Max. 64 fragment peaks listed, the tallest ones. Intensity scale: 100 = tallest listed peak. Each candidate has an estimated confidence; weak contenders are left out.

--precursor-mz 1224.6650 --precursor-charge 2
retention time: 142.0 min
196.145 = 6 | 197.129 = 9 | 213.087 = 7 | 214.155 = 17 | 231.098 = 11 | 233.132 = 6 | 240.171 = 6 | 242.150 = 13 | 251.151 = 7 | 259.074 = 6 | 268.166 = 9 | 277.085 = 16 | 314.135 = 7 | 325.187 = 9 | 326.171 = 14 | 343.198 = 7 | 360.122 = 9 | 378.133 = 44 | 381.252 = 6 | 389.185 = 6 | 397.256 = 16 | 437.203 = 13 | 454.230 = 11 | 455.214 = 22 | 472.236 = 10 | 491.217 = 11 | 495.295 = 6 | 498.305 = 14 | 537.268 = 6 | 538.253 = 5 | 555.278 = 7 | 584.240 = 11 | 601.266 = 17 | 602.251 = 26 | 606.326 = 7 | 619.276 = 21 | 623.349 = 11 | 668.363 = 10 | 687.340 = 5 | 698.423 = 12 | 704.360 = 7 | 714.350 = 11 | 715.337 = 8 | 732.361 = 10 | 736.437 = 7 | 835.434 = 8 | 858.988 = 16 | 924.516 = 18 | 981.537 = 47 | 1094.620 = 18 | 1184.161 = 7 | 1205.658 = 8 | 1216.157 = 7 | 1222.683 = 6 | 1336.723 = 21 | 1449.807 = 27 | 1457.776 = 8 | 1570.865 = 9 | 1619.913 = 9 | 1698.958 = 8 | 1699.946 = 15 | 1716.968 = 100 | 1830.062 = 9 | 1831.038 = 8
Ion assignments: 397.26 y_3 +HLK; 498.31 y_4 +T; 698.42 y_6 +SL; 924.52 y_8 +PE; 981.54 y_9 +G; 1094.62 y_10 +L; 1222.68 y_11 +Q; 1336.72 y_12 +N; 1449.81 y_13 +L; 1619.91 y_15 +GI; 1716.97 y_16 +P; 858.99 y_16(2+); 1830.06 y_17 +L; 242.15 b_2 +QI; 343.20 b_3 +T; 472.24 b_4 +E; 619.28 b_5 +M[Oxidation]; 732.36 b_6 +L; 1205.66 y_11-NH3; 1698.96 y_16-H2O; 1699.95 y_16-NH3; 325.19 b_3-H2O; 326.17 b_3-NH3; 454.23 b_4-H2O; 455.21 b_4-NH3; 555.28 b_5-CH4SO; 601.27 b_5-H2O; 602.25 b_5-NH3; 668.36 b_6-CH4SO; 714.35 b_6-H2O; 715.34 b_6-NH3; 214.16 a_2; 1216.16 precursor-NH3(2+); 213.09 int(TE-H2O); 231.10 int(TE); 251.15 int(HL); 259.07 int(EM[Oxidation]-H2O); 268.17 int(LPG); 277.09 int(EM[Oxidation]); 314.14 int(PES); 360.12 int(TEM[Oxidation]-H2O); 378.13 int(TEM[Oxidation]); 381.25 int(LPGI); 491.22 int(ITEM[Oxidation]); 495.30 int(PGILN); 623.35 int(PGILNQ)
First choice: QITEM[Oxidation]LPGILNQLGPESLTHLK
Confidence: 99%
Chemical formula: C108H182N28O34S | Calculated monoisotopic mass: 2447.3094 Da | Backbone bonds with an ion: 15 of 21 | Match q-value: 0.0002 | From protein: Transcription factor BTF3 homolog (icd-1, Q18885) | Observed mass: 2447.315 Da | Stretches of unproven order: Q1-I2, G8-I9, P15-E16, S17-L18, H20-K22

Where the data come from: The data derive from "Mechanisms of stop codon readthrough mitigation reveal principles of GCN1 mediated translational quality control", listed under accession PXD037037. Species listed for the study: Caenorhabditis elegans and Homo sapiens. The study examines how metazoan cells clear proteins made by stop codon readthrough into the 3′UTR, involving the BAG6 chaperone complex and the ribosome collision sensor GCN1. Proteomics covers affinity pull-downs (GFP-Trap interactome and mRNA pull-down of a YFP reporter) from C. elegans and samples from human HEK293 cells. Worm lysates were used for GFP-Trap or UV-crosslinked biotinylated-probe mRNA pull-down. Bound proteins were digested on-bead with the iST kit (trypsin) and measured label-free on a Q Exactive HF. Enzyme used for proteolysis: trypsin. Spectra from Q Exactive HF, fragmentation method HCD.